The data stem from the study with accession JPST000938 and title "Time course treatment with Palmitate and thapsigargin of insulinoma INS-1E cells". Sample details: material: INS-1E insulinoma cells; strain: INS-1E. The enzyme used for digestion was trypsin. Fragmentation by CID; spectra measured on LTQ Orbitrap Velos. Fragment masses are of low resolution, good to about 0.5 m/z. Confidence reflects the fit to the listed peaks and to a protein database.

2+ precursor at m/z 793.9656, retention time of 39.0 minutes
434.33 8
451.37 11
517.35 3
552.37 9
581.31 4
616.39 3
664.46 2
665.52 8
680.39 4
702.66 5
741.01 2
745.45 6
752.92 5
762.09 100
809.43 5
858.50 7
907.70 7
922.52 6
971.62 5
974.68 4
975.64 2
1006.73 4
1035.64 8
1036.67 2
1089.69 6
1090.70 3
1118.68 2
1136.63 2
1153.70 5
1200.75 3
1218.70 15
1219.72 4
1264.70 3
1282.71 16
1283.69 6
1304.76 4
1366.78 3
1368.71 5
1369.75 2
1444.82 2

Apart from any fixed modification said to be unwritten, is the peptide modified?
Yes, it has an iTRAQ 8-plex tag on the N-terminus, oxidation on M2 and an iTRAQ 8-plex tag on K8.

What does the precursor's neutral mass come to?
1585.917 Da, i.e. (m/z − 1.00728) × 2.

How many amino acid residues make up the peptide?
8 residues long.

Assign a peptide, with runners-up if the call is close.
(itraq8)-EM(ox)VEIITK(itraq8)
Match confidence: 99%

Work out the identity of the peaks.
ion	m/z
y1	451.37
y2	552.37
b2	581.31
y3	665.52
b3	680.39
b4	809.43
y5	907.70
b5	922.52
y6	1006.73
b6	1035.64
b6 isotope	1036.67
b7-H2O	1118.68
b7	1136.63
y7	1153.70

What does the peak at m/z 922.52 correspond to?
m/z 922.52 corresponds to b5, i.e. the first 5 residues (EMVEI), charge 1+.